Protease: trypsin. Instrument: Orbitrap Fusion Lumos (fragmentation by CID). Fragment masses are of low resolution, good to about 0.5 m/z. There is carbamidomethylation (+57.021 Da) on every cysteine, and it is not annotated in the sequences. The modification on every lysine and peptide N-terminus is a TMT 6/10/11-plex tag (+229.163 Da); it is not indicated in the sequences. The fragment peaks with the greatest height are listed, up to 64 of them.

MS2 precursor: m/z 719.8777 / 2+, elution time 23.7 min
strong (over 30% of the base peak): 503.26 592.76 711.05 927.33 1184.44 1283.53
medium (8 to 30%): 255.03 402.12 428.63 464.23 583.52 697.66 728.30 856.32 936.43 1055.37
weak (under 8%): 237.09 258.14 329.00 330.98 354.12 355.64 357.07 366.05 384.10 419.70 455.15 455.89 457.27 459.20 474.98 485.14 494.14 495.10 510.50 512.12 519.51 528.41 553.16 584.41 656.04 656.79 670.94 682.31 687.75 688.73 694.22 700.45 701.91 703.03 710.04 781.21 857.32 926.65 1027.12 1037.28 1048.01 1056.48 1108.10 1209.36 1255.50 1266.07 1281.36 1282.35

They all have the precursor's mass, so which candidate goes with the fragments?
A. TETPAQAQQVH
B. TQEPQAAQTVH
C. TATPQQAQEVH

C - TATPQQAQEVH. Matched b and y ions: 10 for A, 6 for B and 18 for C.

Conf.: secure
Peak labels: 255.03 -> y2, 512.12 -> y4, 936.43 -> y8, 330.98 -> b1, 402.12 -> b2, 503.26 -> b3, 728.30 -> b5, 856.32 -> b6, 927.33 -> b7, 1055.37 -> b8, 1184.44 -> b9, 1283.53 -> b10, 237.09 -> y2-H2O, 366.05 -> y3-H2O, 494.14 -> y4-H2O, 495.10 -> y4-NH3, 694.22 -> y6-NH3, 485.14 -> b3-H2O, 1255.50 -> a10, 857.32 -> b6 isotope, 1056.48 -> b8 isotope